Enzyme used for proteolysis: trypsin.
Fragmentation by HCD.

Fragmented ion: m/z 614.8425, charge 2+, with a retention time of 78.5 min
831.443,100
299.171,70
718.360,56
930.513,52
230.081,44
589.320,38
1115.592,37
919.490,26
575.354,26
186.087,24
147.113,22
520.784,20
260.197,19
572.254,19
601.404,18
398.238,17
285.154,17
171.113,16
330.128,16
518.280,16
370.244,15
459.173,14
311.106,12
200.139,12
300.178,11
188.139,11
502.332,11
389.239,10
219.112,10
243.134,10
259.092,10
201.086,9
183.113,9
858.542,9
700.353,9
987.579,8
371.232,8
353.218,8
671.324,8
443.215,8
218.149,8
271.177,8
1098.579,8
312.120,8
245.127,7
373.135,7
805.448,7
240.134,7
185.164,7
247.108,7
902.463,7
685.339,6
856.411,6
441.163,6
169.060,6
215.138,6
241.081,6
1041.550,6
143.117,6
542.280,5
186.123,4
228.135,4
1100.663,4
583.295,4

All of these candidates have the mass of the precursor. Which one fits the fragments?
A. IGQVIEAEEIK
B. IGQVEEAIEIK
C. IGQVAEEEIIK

Candidate A.

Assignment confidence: 99%
Peak identities:
147.113,y1 +K
260.197,y2 +I
389.239,y3 +E
518.280,y4 +E
589.320,y5 +A
718.360,y6 +E
831.443,y7 +I
930.513,y8 +V
1115.592,y10 +GQ
171.113,b2 +IG
299.171,b3 +Q
398.238,b4 +V
371.232,y3-H2O
700.353,y6-H2O
1041.550,y9-NH3
520.784,y9-H2O^2+
143.117,a2
271.177,a3
370.244,a4
186.087,internal-GQ
200.139,internal-QV-CO
201.086,internal-EA
215.138,internal-IE-CO
228.135,internal-QV
241.081,internal-EE-H2O
243.134,internal-IE
259.092,internal-EE
285.154,internal-GQV
312.120,internal-EAE-H2O
330.128,internal-EAE
443.215,internal-IEAE
459.173,internal-EAEE